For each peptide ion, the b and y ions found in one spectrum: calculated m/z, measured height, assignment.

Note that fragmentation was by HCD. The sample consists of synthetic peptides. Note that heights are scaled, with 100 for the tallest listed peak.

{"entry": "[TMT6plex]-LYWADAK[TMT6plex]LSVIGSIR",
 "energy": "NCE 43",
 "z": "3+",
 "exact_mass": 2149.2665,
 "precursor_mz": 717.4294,
 "data": [[175.12, 77, "y1"], [288.20, 8, "y2"], [343.25, 100, "b1"], [375.24, 3, "y3"], [432.26, 16, "y4"], [506.32, 56, "b2"], [545.34, 14, "y5"], [636.91, 21, "y10++"], [644.41, 8, "y6"], [653.88, 16, "b7++"], [692.40, 21, "b3"], [710.42, 8, "b8++"], [729.95, 4, "y12++"], [731.44, 21, "y7"], [753.94, 12, "b9++"], [763.43, 13, "b4"], [803.47, 8, "b10++"], [822.99, 3, "y13++"], [844.53, 14, "y8"], [878.46, 39, "b5"], [904.52, 6, "y14++"], [949.50, 9, "b6"], [1272.82, 6, "y10"], [1387.85, 3, "y11"], [1458.88, 4, "y12"]]}

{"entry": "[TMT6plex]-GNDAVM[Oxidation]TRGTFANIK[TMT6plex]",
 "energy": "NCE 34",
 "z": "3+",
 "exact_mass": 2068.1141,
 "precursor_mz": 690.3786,
 "data": [[287.19, 10, "b1"], [302.21, 1, "y3++"], [376.28, 57, "y1"], [401.23, 11, "b2"], [489.36, 21, "y2"], [516.26, 100, "b3"], [568.34, 43, "y8++"], [587.30, 55, "b4"], [603.40, 23, "y3"], [618.87, 10, "y9++"], [674.44, 26, "y4"], [686.37, 46, "b5"], [777.44, 3, "y12++"], [790.89, 1, "b13++"], [821.51, 19, "y5"], [833.40, 5, "b6"], [847.43, 2, "b14++"], [922.56, 5, "y6"], [979.58, 22, "y7"], [1693.85, 13, "b14"]]}

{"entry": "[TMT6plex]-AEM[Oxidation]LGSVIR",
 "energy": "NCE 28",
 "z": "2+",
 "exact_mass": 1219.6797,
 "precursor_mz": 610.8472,
 "data": [[175.12, 100, "y1"], [288.20, 5, "y2"], [301.21, 23, "b1"], [387.27, 6, "y3"], [430.25, 36, "b2"], [531.32, 11, "y5"], [577.29, 10, "b3"], [644.41, 12, "y6"], [690.37, 6, "b4"], [747.39, 8, "b5"], [791.44, 10, "y7"], [834.42, 12, "b6"], [920.49, 7, "y8"], [933.49, 25, "b7"], [1046.58, 19, "b8"]]}

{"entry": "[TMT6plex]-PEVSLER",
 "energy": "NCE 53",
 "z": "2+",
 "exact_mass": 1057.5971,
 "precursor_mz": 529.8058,
 "data": [[175.12, 95, "y1"], [304.16, 5, "y2"], [417.25, 2, "y3"], [456.27, 100, "b2"], [504.28, 5, "y4"], [555.33, 25, "b3"], [603.35, 6, "y5"], [642.37, 12, "b4"], [732.39, 2, "y6"]]}

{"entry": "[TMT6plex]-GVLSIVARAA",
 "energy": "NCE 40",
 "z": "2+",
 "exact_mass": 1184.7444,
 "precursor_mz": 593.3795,
 "data": [[161.09, 12, "y2"], [287.19, 34, "b1"], [317.19, 9, "y3"], [386.26, 40, "b2"], [388.23, 10, "y4"], [487.30, 9, "y5"], [499.34, 46, "b3"], [513.34, 53, "b8++"], [548.86, 7, "b9++"], [586.38, 95, "b4"], [600.38, 8, "y6"], [687.41, 20, "y7"], [699.46, 100, "b5"], [798.53, 41, "b6"], [800.50, 28, "y8"], [869.57, 21, "b7"], [899.57, 8, "y9"]]}

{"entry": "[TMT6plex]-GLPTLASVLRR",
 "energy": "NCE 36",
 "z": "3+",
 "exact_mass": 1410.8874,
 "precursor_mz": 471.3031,
 "data": [[175.12, 67, "y1"], [222.66, 3, "y3++"], [272.19, 6, "y4++"], [287.19, 12, "b1"], [315.71, 12, "y5++"], [331.22, 4, "y2"], [351.22, 16, "y6++"], [400.28, 94, "b2"], [407.77, 9, "y7++"], [444.30, 12, "y3"], [458.29, 1, "y8++"], [497.33, 3, "b3"], [506.82, 37, "y9++"], [543.37, 7, "y4"], [563.36, 5, "y10++"], [598.38, 100, "b4"], [619.40, 25, "b10++"], [630.40, 24, "y5"], [701.44, 22, "y6"], [711.46, 26, "b5"], [782.50, 9, "b6"], [814.53, 6, "y7"], [869.53, 9, "b7"], [915.57, 3, "y8"], [968.60, 3, "b8"], [1012.63, 5, "y9"], [1081.68, 3, "b9"]]}

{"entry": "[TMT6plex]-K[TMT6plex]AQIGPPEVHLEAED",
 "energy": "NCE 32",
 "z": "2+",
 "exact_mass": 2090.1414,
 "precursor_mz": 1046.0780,
 "data": [[334.12, 1, "y3"], [576.25, 2, "y5"], [587.43, 11, "b1"], [640.39, 45, "b8++"], [658.47, 6, "b2"], [689.93, 59, "b9++"], [713.31, 19, "y6"], [758.46, 100, "b10++"], [786.52, 18, "b3"], [812.38, 6, "y7"], [815.00, 33, "b11++"], [879.52, 62, "b12++"], [899.61, 19, "b4"], [915.04, 27, "b13++"], [956.63, 25, "b5"], [979.56, 25, "b14++"], [1038.47, 2, "y9"], [1053.68, 2, "b6"], [1135.53, 7, "y10"], [1192.55, 6, "y11"], [1279.78, 16, "b8"], [1305.63, 2, "y12"], [1378.85, 18, "b9"], [1504.73, 2, "y14"], [1515.90, 1, "b10"]]}

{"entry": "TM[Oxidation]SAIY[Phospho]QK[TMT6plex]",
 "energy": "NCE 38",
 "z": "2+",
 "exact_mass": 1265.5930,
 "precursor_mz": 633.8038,
 "data": [[249.09, 29, "b2"], [336.12, 12, "b3"], [376.28, 100, "y1"], [407.16, 11, "b4"], [430.73, 9, "y4++"], [466.25, 3, "y5++"], [504.33, 87, "y2"], [747.36, 50, "y3"], [860.45, 39, "y4"], [931.49, 16, "y5"], [1018.52, 31, "y6"]]}

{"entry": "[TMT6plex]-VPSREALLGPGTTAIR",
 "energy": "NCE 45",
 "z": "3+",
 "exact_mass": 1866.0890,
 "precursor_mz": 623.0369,
 "data": [[175.12, 100, "y1"], [288.20, 7, "y2"], [329.24, 81, "b1"], [335.22, 14, "b4++"], [358.21, 4, "y7++"], [359.24, 9, "y3"], [426.29, 1, "b2"], [435.26, 14, "b6++"], [443.26, 3, "y9++"], [460.29, 10, "y4"], [491.80, 17, "b7++"], [513.32, 11, "b3"], [548.34, 19, "b8++"], [561.34, 8, "y5"], [576.85, 41, "b9++"], [618.36, 23, "y6"], [625.38, 3, "b10++"], [653.89, 18, "b11++"], [677.89, 1, "y13++"], [704.41, 9, "b12++"], [715.41, 26, "y7"], [721.41, 2, "y14++"], [754.94, 4, "b13++"], [769.94, 17, "y15++"], [772.43, 61, "y8"], [790.45, 2, "b14++"], [847.00, 3, "b15++"], [869.50, 7, "b6"], [885.52, 33, "y9"], [982.59, 4, "b7"], [998.60, 16, "y10"], [1069.64, 15, "y11"], [1095.67, 3, "b8"], [1198.68, 11, "y12"], [1306.77, 2, "b11"], [1508.86, 2, "b13"]]}

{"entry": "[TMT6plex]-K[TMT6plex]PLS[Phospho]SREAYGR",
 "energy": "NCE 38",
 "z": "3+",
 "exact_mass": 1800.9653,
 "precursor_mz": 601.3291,
 "data": [[175.12, 54, "y1"], [232.14, 6, "y2"], [294.22, 75, "b1++"], [342.74, 5, "b2++"], [376.20, 10, "y6++"], [395.20, 6, "y3"], [399.29, 17, "b3++"], [419.71, 100, "y7++"], [466.24, 34, "y4"], [587.43, 56, "b1"], [595.28, 31, "y5"], [608.28, 5, "y10++"], [797.56, 4, "b3"]]}

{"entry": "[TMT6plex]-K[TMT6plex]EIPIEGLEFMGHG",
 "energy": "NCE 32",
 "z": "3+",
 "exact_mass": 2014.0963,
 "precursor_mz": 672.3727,
 "data": [[213.10, 47, "y2"], [270.12, 25, "y3"], [294.22, 7, "b1++"], [358.74, 59, "b2++"], [401.16, 10, "y4"], [415.28, 50, "b3++"], [520.35, 19, "b5++"], [548.23, 8, "y5"], [584.87, 22, "b6++"], [587.43, 5, "b1"], [613.38, 35, "b7++"], [669.92, 33, "b8++"], [677.27, 4, "y6"], [716.47, 8, "b2"], [734.44, 100, "b9++"], [790.36, 1, "y7"], [807.98, 33, "b10++"], [829.55, 10, "b3"], [847.38, 4, "y8"], [873.50, 6, "b11++"], [902.01, 15, "b12++"], [976.42, 3, "y9"], [1039.69, 2, "b5"], [1186.56, 9, "y11"], [1225.76, 2, "b7"], [1338.84, 1, "b8"]]}

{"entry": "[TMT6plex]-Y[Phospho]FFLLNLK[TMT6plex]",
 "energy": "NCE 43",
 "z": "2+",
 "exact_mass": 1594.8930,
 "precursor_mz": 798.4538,
 "data": [[376.28, 100, "y1"], [473.20, 78, "b1"], [489.36, 33, "y2"], [603.40, 38, "y3"], [620.27, 49, "b2"], [716.49, 28, "y4"], [767.34, 71, "b3"], [829.57, 10, "y5"], [880.42, 44, "b4"], [976.64, 5, "y6"], [993.50, 16, "b5"], [1107.55, 16, "b6"]]}